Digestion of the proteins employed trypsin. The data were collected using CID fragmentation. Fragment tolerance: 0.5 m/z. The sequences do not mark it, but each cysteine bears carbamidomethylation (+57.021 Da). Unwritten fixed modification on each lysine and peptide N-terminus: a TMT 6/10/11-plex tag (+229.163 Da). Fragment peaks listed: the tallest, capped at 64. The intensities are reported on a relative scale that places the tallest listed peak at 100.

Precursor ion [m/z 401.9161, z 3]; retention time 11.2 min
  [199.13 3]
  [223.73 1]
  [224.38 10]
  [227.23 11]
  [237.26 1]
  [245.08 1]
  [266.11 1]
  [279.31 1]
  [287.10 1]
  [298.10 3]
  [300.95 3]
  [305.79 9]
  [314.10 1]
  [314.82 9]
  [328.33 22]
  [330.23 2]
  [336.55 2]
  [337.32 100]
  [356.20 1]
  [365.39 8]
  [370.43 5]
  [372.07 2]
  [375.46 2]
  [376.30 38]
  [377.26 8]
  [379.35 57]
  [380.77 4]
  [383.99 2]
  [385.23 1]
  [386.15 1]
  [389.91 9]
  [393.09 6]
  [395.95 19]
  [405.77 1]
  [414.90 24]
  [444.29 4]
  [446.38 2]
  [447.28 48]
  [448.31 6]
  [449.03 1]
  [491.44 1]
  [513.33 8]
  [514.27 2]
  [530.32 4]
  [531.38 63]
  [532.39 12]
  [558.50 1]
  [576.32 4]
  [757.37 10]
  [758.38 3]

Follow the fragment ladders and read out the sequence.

Neutral precursor mass: 1202.726 Da, from m/z 401.9161 at charge 3+.

Reading the y ions from the C-terminus, with water plus a proton (19.018) as the start:
y1 376.30: +357.28 = K(+229.16)
y2 447.28: +70.98 = A
y3 576.32: +129.04 = E
What is left from the last y ion to MH+: 627.41 = an unassigned stretch

b fragments, read from the N-terminus, starting with one proton (1.007):
b2 444.29: +443.28 = a gap consistent with D + V, or L/I + T, after taking off the terminal +229.16
b3 531.38: +87.09 = S
b5 757.37: +225.99 = a gap consistent with E + P, or L/I + L/I
Step from the final b ion to the whole peptide (MH+ - H2O): 428.35 = a gap consistent with A + K(+229.16)

Joining the ladders at b 531.38 and y 576.32: 97.04 = P

So far the sequence reads (443.28 Da)SPEAK, with masses in place of the unread parts.

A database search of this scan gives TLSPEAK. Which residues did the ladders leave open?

Gap 443.28 -> (+229.16)-TL (443.295)
Its calculated mass is 1202.728 Da, and the precursor gives 1202.726.

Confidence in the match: 99%
Fragment annotation: 376.30 y1, 447.28 y2, 224.38 y2++, 576.32 y3, 337.32 y4++, 380.77 y5++, 444.29 b2, 531.38 b3, 314.82 b4++, 757.37 b5, 379.35 b5++, 414.90 b6++, 328.33 y4-H2O++, 513.33 b3-H2O, 305.79 b4-H2O++, 395.95 prec-H2O+++, 377.26 y1 isotope, 448.31 y2 isotope, 514.27 b3-H2O isotope, 532.39 b3 isotope, 758.38 b5 isotope